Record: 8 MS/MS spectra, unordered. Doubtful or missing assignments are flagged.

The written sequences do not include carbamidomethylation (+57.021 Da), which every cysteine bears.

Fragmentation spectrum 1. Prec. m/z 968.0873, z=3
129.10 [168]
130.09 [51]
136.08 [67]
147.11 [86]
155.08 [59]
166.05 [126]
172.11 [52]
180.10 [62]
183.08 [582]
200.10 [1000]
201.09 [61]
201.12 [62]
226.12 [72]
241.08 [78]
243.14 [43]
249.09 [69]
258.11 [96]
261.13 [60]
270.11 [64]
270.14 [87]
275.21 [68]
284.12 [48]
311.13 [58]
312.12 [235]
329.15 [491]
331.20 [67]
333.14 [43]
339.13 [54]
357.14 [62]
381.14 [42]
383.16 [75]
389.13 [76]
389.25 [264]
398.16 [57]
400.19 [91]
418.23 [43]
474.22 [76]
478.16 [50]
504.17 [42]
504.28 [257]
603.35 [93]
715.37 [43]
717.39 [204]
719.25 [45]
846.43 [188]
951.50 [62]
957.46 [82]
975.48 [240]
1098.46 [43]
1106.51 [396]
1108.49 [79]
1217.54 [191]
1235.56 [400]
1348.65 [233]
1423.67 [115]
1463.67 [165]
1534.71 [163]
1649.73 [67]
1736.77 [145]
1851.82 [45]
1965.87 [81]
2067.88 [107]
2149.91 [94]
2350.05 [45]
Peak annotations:
  147.11 y1+ +K
  275.21 y2+ +K
  389.25 y3+ +N
  504.28 y4+ +D
  603.35 y5+ +V
  717.39 y6+ +N
  846.43 y7+ +E
  975.48 y8+ +E
  1106.51 y9+ +M
  1235.56 y10+ +E
  1348.65 y11+ +I
  1463.67 y12+ +D
  1534.71 y13+ +A
  1649.73 y14+ +D
  1736.77 y15+ +S
  200.10 b2+ +AQ
  329.15 b3+ +E
  400.19 b4+ +A
  129.10 y1-H2O+
  130.09 y1-NH3+
  957.46 y8-H2O+
  1217.54 y10-H2O+
  2149.91 y19-CH4SO+
  1098.46 y19-H2O++
  2350.05 y21-CH4SO+
  183.08 b2-NH3+
  311.13 b3-H2O+
  312.12 b3-NH3+
  383.16 b4-NH3+
  172.11 a2+
  201.09 int EA
  201.12 int SL
  243.14 int IE
  249.09 int M[Oxidation]T
  258.11 int QE
  389.13 int DSDA
  478.16 int M[Oxidation]TND
Candidates, best first:
1. AQEASSLM[Oxidation]TNDSDADIEMEENVDNKK as its M+2 isotope	almost certain, 99%
Calculated monoisotopic mass: 2899.2335 Da
Share of listed intensity explained: 79%

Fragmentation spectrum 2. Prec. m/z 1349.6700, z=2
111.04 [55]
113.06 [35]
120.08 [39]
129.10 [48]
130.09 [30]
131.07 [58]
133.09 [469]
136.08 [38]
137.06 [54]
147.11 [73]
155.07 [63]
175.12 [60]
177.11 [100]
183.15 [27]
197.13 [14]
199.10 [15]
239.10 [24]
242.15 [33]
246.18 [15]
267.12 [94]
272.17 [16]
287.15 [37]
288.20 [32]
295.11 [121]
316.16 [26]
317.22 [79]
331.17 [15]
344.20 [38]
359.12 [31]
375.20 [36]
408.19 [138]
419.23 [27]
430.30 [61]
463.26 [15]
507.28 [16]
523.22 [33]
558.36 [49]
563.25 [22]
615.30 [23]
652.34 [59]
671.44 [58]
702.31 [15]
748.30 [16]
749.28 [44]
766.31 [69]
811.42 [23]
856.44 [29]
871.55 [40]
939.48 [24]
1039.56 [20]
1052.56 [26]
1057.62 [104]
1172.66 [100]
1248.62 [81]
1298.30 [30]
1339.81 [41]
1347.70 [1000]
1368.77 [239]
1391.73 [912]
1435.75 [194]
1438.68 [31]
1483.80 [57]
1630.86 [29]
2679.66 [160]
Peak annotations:
  147.11 y1+ +K
  246.18 y2+ +V
  317.22 y3+ +A
  430.30 y4+ +I
  558.36 y5+ +Q
  671.44 y6+ +L
  871.55 y8+ +SL
  1057.62 y10+ +GE
  1172.66 y11+ +N[Deamidated]
  1368.77 y13+ +PV
  1483.80 y14+ +D
  1630.86 y15+ +F
  295.11 b2+ +M[Oxidation]F
  408.19 b3+ +I
  523.22 b4+ +D
  766.31 b6+ +NE
  129.10 y1-H2O+
  130.09 y1-NH3+
  344.20 b3-CH4SO+
  702.31 b6-CH4SO+
  748.30 b6-H2O+
  749.28 b6-NH3+
  267.12 a2+
  359.12 int DNE
  120.08 imm(F)
Candidates, best first:
1. M[Oxidation]FIDNESTLFDPVN[Deamidated]GESLLQIAVK as its M+1 isotope	highly likely, 90%
Calculated monoisotopic mass: 2696.3255 Da
Share of listed intensity explained: 29%

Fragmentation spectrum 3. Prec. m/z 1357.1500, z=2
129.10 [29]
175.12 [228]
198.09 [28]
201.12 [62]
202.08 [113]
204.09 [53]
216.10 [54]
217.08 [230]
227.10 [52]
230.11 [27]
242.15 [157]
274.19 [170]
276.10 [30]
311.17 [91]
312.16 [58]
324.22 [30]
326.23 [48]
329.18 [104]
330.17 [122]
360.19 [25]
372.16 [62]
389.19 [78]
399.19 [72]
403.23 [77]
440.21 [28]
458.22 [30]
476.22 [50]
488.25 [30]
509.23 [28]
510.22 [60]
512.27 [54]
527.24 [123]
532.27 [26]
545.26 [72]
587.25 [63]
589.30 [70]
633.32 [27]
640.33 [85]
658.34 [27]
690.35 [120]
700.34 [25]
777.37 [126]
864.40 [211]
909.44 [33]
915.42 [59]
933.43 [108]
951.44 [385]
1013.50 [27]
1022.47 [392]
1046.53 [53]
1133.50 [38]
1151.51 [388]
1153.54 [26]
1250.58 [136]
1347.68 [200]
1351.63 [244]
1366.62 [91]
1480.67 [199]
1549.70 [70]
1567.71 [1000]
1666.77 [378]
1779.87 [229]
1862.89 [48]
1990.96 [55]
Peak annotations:
  175.12 y1+ +R
  274.19 y2+ +V
  403.23 y3+ +E
  532.27 y4+ +E
  633.32 y5+ +T
  690.35 y6+ +G
  777.37 y7+ +S
  864.40 y8+ +S
  951.44 y9+ +S
  1022.47 y10+ +A
  1151.51 y11+ +E
  1250.58 y12+ +V
  1351.63 y13+ +T
  1480.67 y14+ +E
  1567.71 y15+ +S
  1666.77 y16+ +V
  1779.87 y17+ +L
  217.08 b2+ +SE
  330.17 b3+ +I
  458.22 b4+ +Q
  545.26 b5+ +S
  658.34 b6+ +L
  933.43 b8+ +QM[Oxidation]
  1133.50 y11-H2O+
  1549.70 y15-H2O+
  1862.89 y18-CH4SO+
  1990.96 y19-CH4SO+
  312.16 b3-H2O+
  440.21 b4-H2O+
  527.24 b5-H2O+
  640.33 b6-H2O+
  915.42 b8-H2O+
  198.09 int QS-H2O
  201.12 int SL
  216.10 int QS
  242.15 int IQ
  276.10 int QM[Oxidation]
  311.17 int IQS-H2O
  329.18 int IQS
  360.19 int M[Oxidation]LV
  389.19 int LQM[Oxidation]
  476.22 int SLQM[Oxidation]
  488.25 int QM[Oxidation]LV
Candidates, best first:
1. SEIQSLQM[Oxidation]LVSETVEASSSGTEEVR as its M+1 isotope	almost certain, 99%
Calculated monoisotopic mass: 2711.2807 Da
Share of listed intensity explained: 84%

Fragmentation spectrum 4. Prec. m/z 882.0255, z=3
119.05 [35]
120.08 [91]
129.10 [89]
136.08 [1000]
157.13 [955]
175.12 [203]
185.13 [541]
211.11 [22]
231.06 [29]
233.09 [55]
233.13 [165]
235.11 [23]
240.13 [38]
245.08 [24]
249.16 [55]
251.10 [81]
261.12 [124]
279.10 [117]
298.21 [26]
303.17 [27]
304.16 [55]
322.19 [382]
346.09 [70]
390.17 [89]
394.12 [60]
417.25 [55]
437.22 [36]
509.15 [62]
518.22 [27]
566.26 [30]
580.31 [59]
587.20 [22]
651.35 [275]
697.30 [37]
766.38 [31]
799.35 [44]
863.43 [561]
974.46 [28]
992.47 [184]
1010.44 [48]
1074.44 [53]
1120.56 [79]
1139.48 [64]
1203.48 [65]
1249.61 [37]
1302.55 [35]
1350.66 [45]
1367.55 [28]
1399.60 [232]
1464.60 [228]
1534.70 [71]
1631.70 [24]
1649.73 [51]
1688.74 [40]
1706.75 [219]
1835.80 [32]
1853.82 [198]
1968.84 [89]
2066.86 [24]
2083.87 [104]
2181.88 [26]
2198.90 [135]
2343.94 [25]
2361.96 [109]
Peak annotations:
  175.12 y1+ +R
  304.16 y2+ +E
  417.25 y3+ +L
  580.31 y4+ +Y
  651.35 y5+ +A
  766.38 y6+ +D
  863.43 y7+ +P
  992.47 y8+ +E
  1120.56 y9+ +K
  1249.61 y10+ +E
  1350.66 y11+ +T
  185.13 b2+ +AL
  974.46 y8-H2O+
  1534.70 y13-H3PO4+
  1649.73 y14-H3PO4+
  1706.75 y15-H3PO4+
  1853.82 y16-H3PO4+
  1968.84 y17-H3PO4+
  2083.87 y18-H3PO4+
  2198.90 y19-H3PO4+
  2361.96 y20-H3PO4+
  157.13 a2+
  231.06 int DD
  235.11 int AY
  251.10 int YD-CO
  279.10 int YD
  346.09 int DDD
  394.12 int YDD
  509.15 int YDDD
  120.08 imm(F)
  136.08 imm(Y)
Candidates, best first:
1. ALYDDDFGDS[Phospho]DTEKEPDAYLER	highly likely, 95%
Calculated monoisotopic mass: 2643.0538 Da
Precursor error: +0.3 ppm
Share of listed intensity explained: 71%

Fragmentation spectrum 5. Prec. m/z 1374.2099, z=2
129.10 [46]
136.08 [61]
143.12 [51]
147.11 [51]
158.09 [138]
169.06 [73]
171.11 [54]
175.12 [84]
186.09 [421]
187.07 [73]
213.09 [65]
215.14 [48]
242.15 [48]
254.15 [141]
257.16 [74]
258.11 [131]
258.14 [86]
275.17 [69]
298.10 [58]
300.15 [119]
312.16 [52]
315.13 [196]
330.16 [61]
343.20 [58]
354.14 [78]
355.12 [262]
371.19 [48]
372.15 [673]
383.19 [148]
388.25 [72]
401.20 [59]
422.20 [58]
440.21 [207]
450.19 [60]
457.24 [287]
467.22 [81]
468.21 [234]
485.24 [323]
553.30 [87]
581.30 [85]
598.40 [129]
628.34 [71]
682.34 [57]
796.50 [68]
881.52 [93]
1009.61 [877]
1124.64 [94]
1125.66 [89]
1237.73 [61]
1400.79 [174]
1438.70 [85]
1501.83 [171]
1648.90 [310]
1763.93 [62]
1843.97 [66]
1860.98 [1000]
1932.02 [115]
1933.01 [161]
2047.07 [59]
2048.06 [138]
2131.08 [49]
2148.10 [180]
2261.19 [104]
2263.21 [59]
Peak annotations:
  147.11 y1+ +K
  275.17 y2+ +Q
  388.25 y3+ +L
  598.40 y5+ +PL
  1009.61 y9+
  1124.64 y10+ +D
  1237.73 y11+ +L
  1400.79 y12+ +Y
  1501.83 y13+ +T
  1648.90 y14+ +F
  1763.93 y15+ +D
  1860.98 y16+ +P
  1932.02 y17+ +A
  2047.07 y18+ +D
  2148.10 y19+ +T
  2261.19 y20+ +L
  186.09 b2+ +NA
  315.13 b3+ +E
  372.15 b4+ +G
  485.24 b5+ +I
  129.10 y1-H2O+
  257.16 y2-H2O+
  258.14 y2-NH3+
  1843.97 y16-NH3+
  2131.08 y19-NH3+
  169.06 b2-NH3+
  298.10 b3-NH3+
  354.14 b4-H2O+
  355.12 b4-NH3+
  467.22 b5-H2O+
  468.21 b5-NH3+
  581.30 b6-NH3+
  682.34 b7-NH3+
  158.09 a2+
  457.24 a5+
  143.12 int GI-CO
  171.11 int GI
  187.07 int EG
  213.09 int PD
  215.14 int LT
  242.15 int LQ
  258.11 int AEG
  300.15 int EGI
  312.16 int LTD-H2O
  330.16 int LTD
  371.19 int AEGI
  401.20 int LTDA
  136.08 imm(Y)
  2048.06 y18+ iso1
Candidates, best first:
1. NAEGILTDAPDFTYLDGRPTPLLQK as its M+2 isotope	almost certain, 99%
Calculated monoisotopic mass: 2744.4021 Da
Share of listed intensity explained: 84%
Protein's organism: Spodoptera frugiperda

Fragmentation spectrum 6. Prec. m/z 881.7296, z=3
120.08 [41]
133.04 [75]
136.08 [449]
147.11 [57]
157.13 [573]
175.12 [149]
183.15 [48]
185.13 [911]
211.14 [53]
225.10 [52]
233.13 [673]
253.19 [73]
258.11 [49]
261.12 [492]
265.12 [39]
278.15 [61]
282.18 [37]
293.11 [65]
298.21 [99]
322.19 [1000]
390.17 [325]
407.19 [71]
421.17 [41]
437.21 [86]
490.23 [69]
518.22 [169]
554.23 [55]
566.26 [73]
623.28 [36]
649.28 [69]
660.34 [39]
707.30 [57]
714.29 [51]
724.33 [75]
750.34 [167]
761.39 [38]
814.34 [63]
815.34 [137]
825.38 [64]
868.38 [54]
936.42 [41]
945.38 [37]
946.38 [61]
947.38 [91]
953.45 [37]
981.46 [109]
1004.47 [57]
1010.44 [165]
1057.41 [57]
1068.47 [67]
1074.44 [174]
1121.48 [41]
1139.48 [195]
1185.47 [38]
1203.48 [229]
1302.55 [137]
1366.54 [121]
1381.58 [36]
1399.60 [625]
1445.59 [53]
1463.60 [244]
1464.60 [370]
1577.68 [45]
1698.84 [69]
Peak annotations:
  147.11 y1+ +K
  278.15 y2+ +M
  407.19 y3+ +E
  554.23 y4+ +M[Oxidation]
  724.33 y6+ +GL
  825.38 y7+ +T
  953.45 y8+ +Q
  1068.47 y9+ +D
  868.38 b9+
  981.46 b10+ +I
  261.12 y2-NH3+
  390.17 y3-NH3+
  490.23 y4-CH4SO+
  660.34 y6-CH4SO+
  761.39 y7-CH4SO+
  936.42 y8-NH3+
  1004.47 y9-CH4SO+
  1445.59 b14-NH3+
  133.04 imm(C(cam))
  136.08 imm(Y)
Candidates, best first:
1. AATN[Deamidated]GHSIDIYSCALDQTGLM[Oxidation]EMK	more likely than not, 80%

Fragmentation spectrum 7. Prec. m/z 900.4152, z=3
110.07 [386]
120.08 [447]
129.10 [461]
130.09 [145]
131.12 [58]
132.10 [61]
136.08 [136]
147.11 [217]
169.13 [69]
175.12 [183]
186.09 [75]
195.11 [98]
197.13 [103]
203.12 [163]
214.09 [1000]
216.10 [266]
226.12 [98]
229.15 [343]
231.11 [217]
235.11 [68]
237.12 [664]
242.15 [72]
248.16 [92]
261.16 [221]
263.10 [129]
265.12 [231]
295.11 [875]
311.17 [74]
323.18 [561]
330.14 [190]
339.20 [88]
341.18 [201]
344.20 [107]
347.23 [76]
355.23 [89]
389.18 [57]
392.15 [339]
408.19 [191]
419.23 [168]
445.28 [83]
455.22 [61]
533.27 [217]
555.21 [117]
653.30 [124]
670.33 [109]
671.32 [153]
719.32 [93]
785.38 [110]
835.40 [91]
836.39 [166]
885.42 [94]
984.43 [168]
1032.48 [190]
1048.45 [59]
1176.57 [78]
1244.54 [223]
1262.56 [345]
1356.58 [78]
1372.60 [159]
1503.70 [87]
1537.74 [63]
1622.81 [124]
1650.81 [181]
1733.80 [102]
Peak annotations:
  147.11 y1+ +K
  261.16 y2+ +N
  1048.45 y9+
  265.12 b2+ +TY
  1537.74 b13+
  1650.81 b14+ +L
  129.10 y1-H2O+
  130.09 y1-NH3+
  719.32 y7-CH4SO+
  984.43 y9-CH4SO+
  237.12 a2+
  110.07 imm(H)
  136.08 imm(Y)
Candidates, best first:
1. TYENTTRPLCTSLLHQCM[Oxidation]AGSNK as its M+1 isotope	about even, 55%

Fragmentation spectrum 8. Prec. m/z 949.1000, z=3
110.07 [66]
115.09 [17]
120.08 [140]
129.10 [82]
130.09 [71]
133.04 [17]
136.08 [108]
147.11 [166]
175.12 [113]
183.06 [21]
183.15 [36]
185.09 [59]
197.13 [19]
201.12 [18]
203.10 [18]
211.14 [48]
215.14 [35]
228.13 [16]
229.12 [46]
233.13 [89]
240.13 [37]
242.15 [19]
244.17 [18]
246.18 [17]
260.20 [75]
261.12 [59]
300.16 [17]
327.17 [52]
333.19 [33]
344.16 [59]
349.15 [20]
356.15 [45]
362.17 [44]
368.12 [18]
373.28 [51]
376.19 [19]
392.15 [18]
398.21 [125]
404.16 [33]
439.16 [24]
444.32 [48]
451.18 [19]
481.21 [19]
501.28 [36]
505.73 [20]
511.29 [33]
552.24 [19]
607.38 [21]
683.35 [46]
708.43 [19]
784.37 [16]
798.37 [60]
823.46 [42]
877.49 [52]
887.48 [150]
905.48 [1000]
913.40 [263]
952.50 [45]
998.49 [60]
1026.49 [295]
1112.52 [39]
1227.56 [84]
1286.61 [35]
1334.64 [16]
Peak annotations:
  147.11 y1+ +K
  260.20 y2+ +I
  373.28 y3+ +L
  444.32 y4+ +A
  607.38 y5+ +Y
  708.43 y6+ +T
  823.46 y7+ +D
  952.50 y8+ +E
  1112.52 y9+ +C
  1227.56 y10+ +D
  229.12 b2+ +ID
  376.19 b3+ +F
  683.35 b6+ +VAH
  798.37 b7+ +D
  913.40 b8+ +D
  1026.49 b9+ +I
  1286.61 b11+ +PY
  129.10 y1-H2O+
  130.09 y1-NH3+
  201.12 a2+
  998.49 a9+
  362.17 int DFV
  368.12 int HDD
  439.16 int AHDD
  451.18 int DTYA
  481.21 int HDDI
  110.07 imm(H)
  120.08 imm(F)
  133.04 imm(C(cam))
  136.08 imm(Y)
Candidates, best first:
1. IDFVAHDDIPYTTEDCEDTYALIK as its M+1 isotope	almost certain, 99%
Calculated monoisotopic mass: 2843.2848 Da
Share of listed intensity explained: 46%

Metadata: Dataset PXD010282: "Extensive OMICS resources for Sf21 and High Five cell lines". The study covers Spodoptera frugiperda and Trichoplusia ni. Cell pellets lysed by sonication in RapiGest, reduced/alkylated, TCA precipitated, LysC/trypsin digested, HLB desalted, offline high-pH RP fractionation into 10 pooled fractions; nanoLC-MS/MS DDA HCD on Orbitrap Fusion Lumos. Protein digestion was performed with trypsin. Where isotope peaks gave a fragment's charge, it was converted to its singly charged m/z.